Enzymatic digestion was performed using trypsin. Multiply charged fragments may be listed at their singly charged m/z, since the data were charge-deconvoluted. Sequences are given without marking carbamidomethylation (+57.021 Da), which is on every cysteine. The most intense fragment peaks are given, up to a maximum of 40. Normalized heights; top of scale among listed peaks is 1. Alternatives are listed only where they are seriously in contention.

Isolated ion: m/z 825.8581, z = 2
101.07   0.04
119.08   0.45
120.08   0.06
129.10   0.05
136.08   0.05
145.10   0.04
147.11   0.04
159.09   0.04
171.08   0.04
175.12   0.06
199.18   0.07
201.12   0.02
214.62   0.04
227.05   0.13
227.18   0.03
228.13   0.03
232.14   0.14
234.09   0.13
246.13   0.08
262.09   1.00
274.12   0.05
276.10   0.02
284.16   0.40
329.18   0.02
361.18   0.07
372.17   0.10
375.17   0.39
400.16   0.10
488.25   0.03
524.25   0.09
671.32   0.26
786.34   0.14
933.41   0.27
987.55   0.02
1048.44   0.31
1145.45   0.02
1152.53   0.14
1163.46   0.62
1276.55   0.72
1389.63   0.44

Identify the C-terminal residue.
Arginine, R.

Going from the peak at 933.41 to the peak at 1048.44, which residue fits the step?
Spacing 115.03 -> aspartate (D), residue mass 115.03.

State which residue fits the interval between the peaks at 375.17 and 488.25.
The separation is 113.08, consistent with leucine or isoleucine (L/I) at residue mass 113.08.

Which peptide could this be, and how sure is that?
TCILDDFDFYEGR (99%)

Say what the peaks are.
120.08 imm(F)
136.08 imm(Y)
175.12 y1
199.18 internal IL-CO
227.18 internal IL
232.14 y2
234.09 a2
246.13 internal CI-CO
262.09 b2
274.12 internal CI
361.18 y3
375.17 b3
488.25 b4
524.25 y4
671.32 y5
786.34 y6
933.41 y7
1048.44 y8
1145.45 y9-H2O
1163.46 y9
1276.55 y10
1389.63 y11

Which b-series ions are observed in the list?
b2, b3 and b4.

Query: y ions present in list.
y1, y2, y3, y4, y5, y6, y7, y8, y9, y10 and y11.

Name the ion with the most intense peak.
m/z 262.09 is assigned as b2, that is, the first 2 residues (TC), charge 1+.

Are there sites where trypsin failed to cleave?
No.